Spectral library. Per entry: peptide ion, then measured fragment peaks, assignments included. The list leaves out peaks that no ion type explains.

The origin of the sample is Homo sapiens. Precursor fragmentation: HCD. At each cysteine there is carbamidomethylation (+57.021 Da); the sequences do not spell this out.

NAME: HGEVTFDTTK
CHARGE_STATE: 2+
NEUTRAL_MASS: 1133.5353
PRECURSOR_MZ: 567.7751
m/e|I|ion
110.0718|1000|imm H
129.1030|134|y1-18
130.0869|115|y1-17
147.1131|365|y1
195.0878|562|b2
248.1610|415|y2
306.1201|148|b3-18
324.1310|228|b3
349.2084|408|y3
423.2012|130|b4
464.2393|116|y4
558.7679|475|precursor-18^2+
712.3486|164|y6
786.3458|384|b7
811.4240|123|y7
997.4927|631|y9
Conf.: 99%

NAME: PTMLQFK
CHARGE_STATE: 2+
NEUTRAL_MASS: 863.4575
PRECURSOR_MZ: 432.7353
m/e|I|ion
120.0810|122|imm F
129.1024|155|y1-18
130.0865|68|y1-17
147.1126|117|y1
171.1127|503|a2
181.0970|136|b2-18
199.1077|435|b2
205.1007|36|TM-28 internal
215.0839|24|TM-18 internal
233.0947|59|TM internal
242.1498|59|LQ internal
276.1360|25|QF internal
276.1708|54|y2-18
294.1809|274|y2
312.1374|96|b3-18
330.1477|67|b3
346.1788|41|TML internal
373.1905|127|MLQ internal
404.2293|95|y3-18
405.2123|99|y3-17
415.2387|33|a4
422.2394|120|y3
443.2341|33|b4
474.2396|39|TMLQ internal
520.2622|31|MLQF internal
535.3235|307|y4
571.2902|58|b5
666.3639|947|y5
718.3589|28|b6
749.3996|71|y6-18
767.4119|1000|y6
Conf.: 99%

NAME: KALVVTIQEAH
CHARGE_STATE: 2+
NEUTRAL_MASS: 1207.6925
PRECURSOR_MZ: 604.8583
m/e|I|ion
110.0731|352|imm H
156.0789|1000|y1
182.1315|52|b2-18
183.1151|109|b2-17
185.1302|36|AL internal
185.1675|59|LV-28 internal
200.1416|170|b2
213.1624|115|LV internal
215.1431|32|TI internal
227.1168|344|y2
242.1524|48|IQ internal
258.1109|42|QE internal
284.1998|61|ALV internal
285.2310|46|a3
295.2156|252|b3-18
296.2002|108|b3-17
313.2271|220|b3
329.1497|42|QEA internal
338.1481|48|y3-18
356.1596|128|y3
384.3017|127|a4
395.2700|46|b4-17
412.2970|332|b4
466.2147|43|y4-18
467.1947|143|y4-17
483.3720|94|a5
484.2202|137|y4
511.3672|270|b5
597.3062|218|y5
612.4155|43|b6
698.3546|463|y6
725.4998|43|b7
779.4107|35|y7-18
797.4250|600|y7
896.4979|326|y8
982.5963|149|b9
1009.5744|311|y9
1053.6509|175|b10
1080.6173|156|y10
1081.6238|182|y10 isotope
Conf.: 99%

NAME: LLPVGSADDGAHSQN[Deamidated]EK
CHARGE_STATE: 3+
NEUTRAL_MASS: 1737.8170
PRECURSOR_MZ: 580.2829
m/e|I|ion
110.0721|89|imm H
129.1028|182|y1-18
130.0869|114|y1-17
147.1133|224|y1
169.1342|1000|PV-28 internal
197.1293|365|PV internal
199.1812|558|a2
227.1761|196|b2
254.1505|66|PVG internal
258.1458|289|y2-18
276.1564|464|y2
372.1713|64|y6^2+
391.1844|112|y3
436.2007|133|y8^2+
468.1857|55|HSQN[Deamidated] internal
493.7134|129|y9^2+
504.8920|754|y15^3+
527.2457|56|PVGSAD internal
551.2258|72|y10^2+
586.7441|87|y11^2+
606.2755|139|y5
630.2615|87|y12^2+
649.7665|172|y13-18^2+
658.7731|874|y13^2+
699.2995|63|y14-18^2+
708.3074|282|y14^2+
743.3321|127|y6
747.8293|39|y15-18^2+
756.8337|283|y15^2+
871.3923|94|y8
986.4214|71|y9
1101.4465|64|y10
1316.5393|83|y13
Conf.: 98%